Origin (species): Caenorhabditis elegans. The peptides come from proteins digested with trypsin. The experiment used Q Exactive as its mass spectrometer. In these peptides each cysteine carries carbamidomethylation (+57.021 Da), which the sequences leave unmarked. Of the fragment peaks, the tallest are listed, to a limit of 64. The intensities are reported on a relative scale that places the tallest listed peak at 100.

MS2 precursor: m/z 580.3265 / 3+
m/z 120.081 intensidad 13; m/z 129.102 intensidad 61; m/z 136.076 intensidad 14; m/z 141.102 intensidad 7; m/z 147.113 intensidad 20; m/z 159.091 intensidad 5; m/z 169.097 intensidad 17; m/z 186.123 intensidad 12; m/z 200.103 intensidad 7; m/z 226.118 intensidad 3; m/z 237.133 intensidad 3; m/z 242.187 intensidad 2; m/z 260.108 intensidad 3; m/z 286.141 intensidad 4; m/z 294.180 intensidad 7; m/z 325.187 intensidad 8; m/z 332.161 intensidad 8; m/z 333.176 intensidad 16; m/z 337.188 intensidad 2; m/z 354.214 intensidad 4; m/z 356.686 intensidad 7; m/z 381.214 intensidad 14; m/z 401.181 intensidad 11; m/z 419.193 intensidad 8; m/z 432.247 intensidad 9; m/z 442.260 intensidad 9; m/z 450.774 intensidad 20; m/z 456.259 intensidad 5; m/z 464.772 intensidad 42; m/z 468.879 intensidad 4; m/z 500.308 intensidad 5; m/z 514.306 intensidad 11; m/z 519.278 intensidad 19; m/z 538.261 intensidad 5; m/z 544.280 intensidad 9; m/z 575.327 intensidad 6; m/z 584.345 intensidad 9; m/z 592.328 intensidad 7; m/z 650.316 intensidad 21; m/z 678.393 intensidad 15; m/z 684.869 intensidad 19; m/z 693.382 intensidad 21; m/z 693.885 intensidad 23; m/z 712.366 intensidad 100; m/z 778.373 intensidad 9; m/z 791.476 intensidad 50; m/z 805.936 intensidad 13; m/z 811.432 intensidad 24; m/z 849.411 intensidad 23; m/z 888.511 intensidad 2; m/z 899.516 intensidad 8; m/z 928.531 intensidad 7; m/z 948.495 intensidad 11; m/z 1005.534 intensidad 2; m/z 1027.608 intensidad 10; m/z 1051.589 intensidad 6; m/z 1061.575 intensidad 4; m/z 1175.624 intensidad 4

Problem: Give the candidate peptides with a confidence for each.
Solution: KGPAPLNLHVPAYSFK (prob. 99%)

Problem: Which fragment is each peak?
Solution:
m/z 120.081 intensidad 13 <Imm-F>; m/z 129.102 intensidad 61 <y1-H2O>; m/z 136.076 intensidad 14 <Imm-Y>; m/z 141.102 intensidad 7 <unassigned>; m/z 147.113 intensidad 20 <y1>; m/z 159.091 intensidad 5 <unassigned>; m/z 169.097 intensidad 17 <b2-NH3>; m/z 186.123 intensidad 12 <b2>; m/z 200.103 intensidad 7 <unassigned>; m/z 226.118 intensidad 3 <GPA internal>; m/z 237.133 intensidad 3 <HV internal>; m/z 242.187 intensidad 2 <unassigned>; m/z 260.108 intensidad 3 <unassigned>; m/z 286.141 intensidad 4 <unassigned>; m/z 294.180 intensidad 7 <y2>; m/z 325.187 intensidad 8 <PLN internal>; m/z 332.161 intensidad 8 <PAY internal>; m/z 333.176 intensidad 16 <unassigned>; m/z 337.188 intensidad 2 <b4-NH3>; m/z 354.214 intensidad 4 <b4>; m/z 356.686 intensidad 7 <y6^2+>; m/z 381.214 intensidad 14 <y3>; m/z 401.181 intensidad 11 <unassigned>; m/z 419.193 intensidad 8 <PAYS internal>; m/z 432.247 intensidad 9 <unassigned>; m/z 442.260 intensidad 9 <unassigned>; m/z 450.774 intensidad 20 <unassigned>; m/z 456.259 intensidad 5 <b9-NH3^2+>; m/z 464.772 intensidad 42 <b9^2+>; m/z 468.879 intensidad 4 <unassigned>; m/z 500.308 intensidad 5 <unassigned>; m/z 514.306 intensidad 11 <b10^2+>; m/z 519.278 intensidad 19 <unassigned>; m/z 538.261 intensidad 5 <unassigned>; m/z 544.280 intensidad 9 <y4>; m/z 575.327 intensidad 6 <PLNLH internal>; m/z 584.345 intensidad 9 <unassigned>; m/z 592.328 intensidad 7 <unassigned>; m/z 650.316 intensidad 21 <unassigned>; m/z 678.393 intensidad 15 <b7>; m/z 684.869 intensidad 19 <y12-NH3^2+>; m/z 693.382 intensidad 21 <y12^2+>; m/z 693.885 intensidad 23 <y12^2+ isotope>; m/z 712.366 intensidad 100 <y6>; m/z 778.373 intensidad 9 <unassigned>; m/z 791.476 intensidad 50 <b8>; m/z 805.936 intensidad 13 <y15^2+>; m/z 811.432 intensidad 24 <y7>; m/z 849.411 intensidad 23 <unassigned>; m/z 888.511 intensidad 2 <unassigned>; m/z 899.516 intensidad 8 <unassigned>; m/z 928.531 intensidad 7 <b9>; m/z 948.495 intensidad 11 <y8>; m/z 1005.534 intensidad 2 <unassigned>; m/z 1027.608 intensidad 10 <b10>; m/z 1051.589 intensidad 6 <unassigned>; m/z 1061.575 intensidad 4 <y9>; m/z 1175.624 intensidad 4 <y10>

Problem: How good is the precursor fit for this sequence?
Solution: The mass error is +0.6 ppm, as the calculated m/z is 580.3262.

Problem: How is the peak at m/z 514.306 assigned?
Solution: m/z 514.306: b10^2+, the first 10 residues (KGPAPLNLHV), charge 2+.

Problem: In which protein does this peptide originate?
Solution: Cytochrome b-c1 complex subunit Rieske, mitochondrial (isp-1, O44512), residues 252 to 267.

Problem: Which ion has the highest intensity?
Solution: The peak at m/z 712.366 comes from y6, that is, the last 6 residues (PAYSFK), charge 1+.